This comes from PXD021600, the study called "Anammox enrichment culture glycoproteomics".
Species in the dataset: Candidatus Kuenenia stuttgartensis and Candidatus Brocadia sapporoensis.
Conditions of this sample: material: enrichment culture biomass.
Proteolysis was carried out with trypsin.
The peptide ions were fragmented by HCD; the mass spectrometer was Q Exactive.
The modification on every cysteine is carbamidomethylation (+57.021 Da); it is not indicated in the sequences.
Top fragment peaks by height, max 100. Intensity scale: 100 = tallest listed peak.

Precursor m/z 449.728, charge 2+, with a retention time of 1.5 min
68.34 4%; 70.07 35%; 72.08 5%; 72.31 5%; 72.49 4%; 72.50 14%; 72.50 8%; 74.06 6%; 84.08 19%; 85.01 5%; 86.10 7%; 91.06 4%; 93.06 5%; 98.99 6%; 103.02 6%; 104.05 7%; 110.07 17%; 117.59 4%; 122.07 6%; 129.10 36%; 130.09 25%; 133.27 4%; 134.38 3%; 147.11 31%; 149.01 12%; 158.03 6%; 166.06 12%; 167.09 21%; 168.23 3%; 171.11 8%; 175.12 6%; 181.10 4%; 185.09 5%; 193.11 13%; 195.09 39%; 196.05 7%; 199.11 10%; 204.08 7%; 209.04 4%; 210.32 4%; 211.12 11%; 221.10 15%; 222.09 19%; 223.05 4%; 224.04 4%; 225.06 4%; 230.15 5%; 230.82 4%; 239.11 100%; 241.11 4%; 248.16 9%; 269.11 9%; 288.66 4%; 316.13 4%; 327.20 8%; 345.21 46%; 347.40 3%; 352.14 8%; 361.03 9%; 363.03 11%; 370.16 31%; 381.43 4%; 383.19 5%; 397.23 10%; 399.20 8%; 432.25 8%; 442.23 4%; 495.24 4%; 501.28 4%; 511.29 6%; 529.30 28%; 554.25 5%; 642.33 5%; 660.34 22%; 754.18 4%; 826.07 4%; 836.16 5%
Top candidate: THMPSPTK, probability 99%
Share of listed intensity explained: 62%; Backbone bonds with an ion: 7 of 7; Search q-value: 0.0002; Organism: Kuenenia stuttgartiensis; Observed mass: 897.441 Da; Order taken from the database: none
Matched peaks: 239.11 (b2); 345.21 (y3); 129.10 (y1-H2O); 70.07 (imm. P); 147.11 (y1); 370.16 (b3); 529.30 (y5); 130.09 (y1-NH3); 660.34 (y6); 84.08 (imm. K-NH3); 110.07 (imm. H); 221.10 (b2-H2O); 211.12 (a2); 199.11 (internal-PT); 269.11 (internal-HM); 248.16 (y2); 432.25 (y4); 327.20 (y3-H2O); 171.11 (internal-PT-CO); 399.20 (y7++); 352.14 (b3-H2O); 104.05 (imm. M); 511.29 (y5-H2O); 74.06 (a1); 230.15 (y2-H2O); 642.33 (y6-H2O); 185.09 (internal-PS); 383.19 (internal-PSPT); 554.25 (b5); 181.10 (internal-PT-H2O); 316.13 (internal-MPS); 241.11 (internal-HM-CO)